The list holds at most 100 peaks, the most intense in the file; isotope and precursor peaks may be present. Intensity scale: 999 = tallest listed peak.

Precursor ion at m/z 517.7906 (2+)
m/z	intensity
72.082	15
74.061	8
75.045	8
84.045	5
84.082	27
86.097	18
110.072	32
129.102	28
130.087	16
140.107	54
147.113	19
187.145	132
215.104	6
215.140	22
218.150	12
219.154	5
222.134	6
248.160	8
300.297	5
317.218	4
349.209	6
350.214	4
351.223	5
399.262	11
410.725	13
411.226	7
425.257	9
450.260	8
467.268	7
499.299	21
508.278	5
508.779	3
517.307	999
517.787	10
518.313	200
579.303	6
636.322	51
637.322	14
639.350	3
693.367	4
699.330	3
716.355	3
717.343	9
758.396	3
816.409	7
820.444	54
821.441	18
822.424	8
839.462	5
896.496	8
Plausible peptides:
* TLK(+56.03)GETTTK, probability 90%
Modified residues: propionylation on K3 | Chemical formula: C44H79N11O17 | Precursor error: +1.1 ppm | Backbone bonds with an ion: 8 of 8 | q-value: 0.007 | Stretches of unproven order: none
What each peak is:
* 147.113 = y_1
* 248.160 = y_2
* 349.209 = y_3
* 450.260 = y_4
* 579.303 = y_5
* 636.322 = y_6
* 820.444 = y_7
* 410.725 = y_7^2
* 467.268 = y_8^2
* 215.140 = b_2
* 399.262 = b_3
* 129.102 = y_1-H2O
* 130.087 = y_1-NH3
* 74.061 = a_1
* 187.145 = a_2
* 84.045 = imm. E-H2O
* 84.082 = imm. K-NH3
* 86.097 = imm. L/I
* 411.226 = y_7^2 M+1
* 637.322 = y_6 M+1
* 821.441 = y_7 M+1

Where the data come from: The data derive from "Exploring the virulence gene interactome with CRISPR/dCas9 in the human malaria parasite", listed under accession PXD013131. Organism: Plasmodium falciparum 3D7. Conditions of this sample: strain: 3D7. The sample was digested using trypsin. The measurements used Q Exactive HF-X as the mass spectrometer and HCD for fragmentation.